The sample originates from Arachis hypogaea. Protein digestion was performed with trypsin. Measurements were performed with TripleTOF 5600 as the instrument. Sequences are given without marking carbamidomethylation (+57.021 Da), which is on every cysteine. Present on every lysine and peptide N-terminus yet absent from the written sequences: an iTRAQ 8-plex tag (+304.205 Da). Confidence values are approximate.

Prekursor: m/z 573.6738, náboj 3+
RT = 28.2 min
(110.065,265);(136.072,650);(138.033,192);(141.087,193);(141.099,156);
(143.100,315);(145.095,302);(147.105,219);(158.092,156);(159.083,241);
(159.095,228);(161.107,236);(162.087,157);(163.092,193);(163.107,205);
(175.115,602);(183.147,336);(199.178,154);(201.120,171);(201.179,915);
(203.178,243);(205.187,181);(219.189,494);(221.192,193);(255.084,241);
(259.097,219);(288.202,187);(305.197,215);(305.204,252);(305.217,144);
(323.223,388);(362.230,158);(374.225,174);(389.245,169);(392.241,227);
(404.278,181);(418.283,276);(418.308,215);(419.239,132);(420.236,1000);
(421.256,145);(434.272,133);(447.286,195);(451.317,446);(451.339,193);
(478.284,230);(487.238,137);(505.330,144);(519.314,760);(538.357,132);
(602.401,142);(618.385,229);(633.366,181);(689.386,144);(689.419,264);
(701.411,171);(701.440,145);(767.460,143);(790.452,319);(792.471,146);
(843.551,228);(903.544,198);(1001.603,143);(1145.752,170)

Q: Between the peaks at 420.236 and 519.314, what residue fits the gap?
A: The peaks are 99.078 apart, matching valine (V) with residue mass 99.068.

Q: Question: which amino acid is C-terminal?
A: Arginine, written R.

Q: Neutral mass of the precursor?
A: With 1.00728 as the proton mass, (m/z − 1.00728) × 3 = 1718.000 Da.

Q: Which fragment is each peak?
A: b1 420.236 | b2 519.314 | y7 790.452 | b3 618.385 | a1 392.241 | y2 288.202 | b4-H2O 701.411 | y1-NH3 158.092 | y6 689.386

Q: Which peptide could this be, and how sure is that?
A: DVVTPLTSSNLLR (99%)

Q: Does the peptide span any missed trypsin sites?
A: Count: 0.

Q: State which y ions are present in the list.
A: y2, y6 and y7.

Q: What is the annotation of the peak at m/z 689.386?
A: Ion: y6. m/z: 689.386. Corresponds to the last 6 residues (SSNLLR), charge 1+.